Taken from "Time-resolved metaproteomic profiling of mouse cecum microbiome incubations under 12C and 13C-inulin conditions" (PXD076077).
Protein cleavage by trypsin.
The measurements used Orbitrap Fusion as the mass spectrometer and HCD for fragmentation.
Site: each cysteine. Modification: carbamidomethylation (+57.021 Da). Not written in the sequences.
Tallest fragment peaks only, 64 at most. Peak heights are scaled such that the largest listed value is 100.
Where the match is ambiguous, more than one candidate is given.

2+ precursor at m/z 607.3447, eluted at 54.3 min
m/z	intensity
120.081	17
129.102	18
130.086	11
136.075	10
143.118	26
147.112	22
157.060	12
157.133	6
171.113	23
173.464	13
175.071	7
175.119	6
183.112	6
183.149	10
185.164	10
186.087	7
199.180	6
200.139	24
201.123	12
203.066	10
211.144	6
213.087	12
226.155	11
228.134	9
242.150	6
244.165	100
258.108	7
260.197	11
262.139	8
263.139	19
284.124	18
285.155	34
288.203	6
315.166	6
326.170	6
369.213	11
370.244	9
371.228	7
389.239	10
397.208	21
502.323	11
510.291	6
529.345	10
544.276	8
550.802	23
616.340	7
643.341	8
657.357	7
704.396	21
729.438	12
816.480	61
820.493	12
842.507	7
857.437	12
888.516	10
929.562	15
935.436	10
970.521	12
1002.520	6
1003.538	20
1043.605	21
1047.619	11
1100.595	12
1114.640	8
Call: LPDAIFVVDPK
Reliability: 0.65
Other possibilities: IPDAIFVVDPK - 0.35
Fragment matches for the first candidate: 244.165 (y2); 550.802 (y10^2); 147.112 (y1); 704.396 (y6); 397.208 (b4); 1003.538 (y9); 284.124 (internal PDA); 129.102 (y1-18); 120.081 (imm. F); 1100.595 (y10); 970.521 (b9); 226.155 (y2-18); 369.213 (a4); 130.086 (y1-17); 183.149 (a2); 888.516 (y8); 643.341 (internal PDAIFV); 544.276 (internal PDAIF); 657.357 (b6); 211.144 (b2); 510.291 (b5); 326.170 (b3)